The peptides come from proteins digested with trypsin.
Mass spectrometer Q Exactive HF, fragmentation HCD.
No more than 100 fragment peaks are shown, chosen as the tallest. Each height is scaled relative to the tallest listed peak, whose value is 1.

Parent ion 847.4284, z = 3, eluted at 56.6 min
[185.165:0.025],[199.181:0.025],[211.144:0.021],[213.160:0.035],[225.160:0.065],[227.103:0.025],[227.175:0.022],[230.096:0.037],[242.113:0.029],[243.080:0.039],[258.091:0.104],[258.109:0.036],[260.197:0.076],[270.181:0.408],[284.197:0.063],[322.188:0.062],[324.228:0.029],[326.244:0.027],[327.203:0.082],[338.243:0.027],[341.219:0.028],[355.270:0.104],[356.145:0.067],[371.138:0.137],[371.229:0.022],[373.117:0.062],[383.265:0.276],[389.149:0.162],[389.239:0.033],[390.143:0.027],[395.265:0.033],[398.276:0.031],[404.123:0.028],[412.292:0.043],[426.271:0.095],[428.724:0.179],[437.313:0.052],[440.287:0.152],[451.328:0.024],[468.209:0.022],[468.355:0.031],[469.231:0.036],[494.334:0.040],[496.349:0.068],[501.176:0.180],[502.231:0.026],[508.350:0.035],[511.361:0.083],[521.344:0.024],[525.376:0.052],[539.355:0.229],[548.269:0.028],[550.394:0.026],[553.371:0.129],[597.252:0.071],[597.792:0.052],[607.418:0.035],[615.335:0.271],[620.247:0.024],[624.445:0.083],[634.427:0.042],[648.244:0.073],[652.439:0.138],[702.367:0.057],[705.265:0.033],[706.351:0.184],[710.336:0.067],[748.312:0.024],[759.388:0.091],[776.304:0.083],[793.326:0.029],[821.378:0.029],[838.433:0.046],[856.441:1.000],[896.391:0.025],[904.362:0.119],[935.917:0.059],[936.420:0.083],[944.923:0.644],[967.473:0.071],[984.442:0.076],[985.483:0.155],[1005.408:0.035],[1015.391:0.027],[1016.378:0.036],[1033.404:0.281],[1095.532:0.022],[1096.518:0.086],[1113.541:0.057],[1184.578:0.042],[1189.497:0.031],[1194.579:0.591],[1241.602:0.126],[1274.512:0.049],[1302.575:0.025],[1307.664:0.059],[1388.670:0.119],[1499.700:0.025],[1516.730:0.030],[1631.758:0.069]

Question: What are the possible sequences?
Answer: GLVIIGVPC(cam)N(deam)QFGAQEPGSPEEIK, probability 95% / GLVIIGVPC(cam)NQ(deam)FGAQEPGSPEEIK, probability 5%
The fragments leave the site open.

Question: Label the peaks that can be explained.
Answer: 185.165 int(LV-CO), 199.181 int(II-CO), 213.160 int(LV), 227.103 int(EP), 227.175 int(II), 230.096 int(PC(cam)-CO), 242.113 int(PGS), 258.091 int(PC(cam)), 258.109 int(QE), 260.197 y2, 270.181 b3, 284.197 int(IIG), 326.244 int(LVI), 355.270 a4, 356.145 int(PEE), 371.229 y3-H2O, 373.117 int(PC(cam)N(deam)), 383.265 b4, 389.239 y3, 404.123 int(C(cam)N(deam)Q), 428.724 y8 2+, 468.209 int(PGSPE), 468.355 a5, 469.231 int(PEEI), 496.349 b5, 501.176 int(PC(cam)N(deam)Q), 525.376 a6, 548.269 y10-H2O 2+, 553.371 b6, 597.252 int(PGSPEE), 615.335 y5, 624.445 a7, 634.427 b7-H2O, 648.244 int(PC(cam)N(deam)QF), 652.439 b7, 702.367 y6, 705.265 int(PC(cam)N(deam)QFG), 759.388 y7, 838.433 y8-H2O, 856.441 y8, 896.391 y16 2+, 935.917 y17-H2O 2+, 936.420 y17-H2O 2+ 13C, 944.923 y17 2+, 967.473 y9-H2O, 985.483 y9, 1095.532 y10-H2O, 1096.518 y10-NH3, 1113.541 y10, 1184.578 y11, 1241.602 y12, 1388.670 y13, 1499.700 y14-NH3, 1516.730 y14, 1631.758 y15

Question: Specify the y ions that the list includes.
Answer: y2, y3, y5, y6, y7, y8, y9, y10, y11, y12, y13, y14, y15, y16 and y17.

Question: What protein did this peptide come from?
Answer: Hydroperoxy fatty acid reductase Gpx2 (gpx2, P73824), residues 54 to 77.

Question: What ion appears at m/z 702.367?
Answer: Ion: y6. m/z: 702.367. Corresponds to the last 6 residues (SPEEIK), charge 1+.